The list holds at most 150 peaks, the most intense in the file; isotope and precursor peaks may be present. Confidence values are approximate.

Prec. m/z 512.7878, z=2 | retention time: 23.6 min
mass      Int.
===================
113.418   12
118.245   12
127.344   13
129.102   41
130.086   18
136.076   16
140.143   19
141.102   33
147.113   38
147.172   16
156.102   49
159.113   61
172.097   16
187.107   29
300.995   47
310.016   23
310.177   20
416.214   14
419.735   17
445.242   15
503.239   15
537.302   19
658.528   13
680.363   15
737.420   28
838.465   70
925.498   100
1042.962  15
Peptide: VSTK[Lactyl]NIYK
Confidence: 0.90
Modifications: lactylation on K4
Monoisotopic mass: 1023.5601 Da
Error: +1.0 ppm
Explained intensity: 60%
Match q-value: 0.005
Neutral mass: 1023.561 Da
Peptide ends: one end was not made by the enzyme
Annotated peaks: 129.102 -> y1-H2O, 130.086 -> y1-NH3, 136.076 -> Imm-Y, 147.113 -> y1, 159.113 -> a2, 187.107 -> b2, 310.177 -> y2, 416.214 -> TK[Lactyl]N internal, 419.735 -> y6(2+), 537.302 -> y4, 737.420 -> y5, 838.465 -> y6, 925.498 -> y7

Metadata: The material is from Frankliniella sp. BIOUG14947-G11. The sample: material: whole insect; extract: anti-lactyllysine immunoaffinity enrichment. Proteins were proteolysed with trypsin. Instrument: Q Exactive HF (fragmentation by HCD).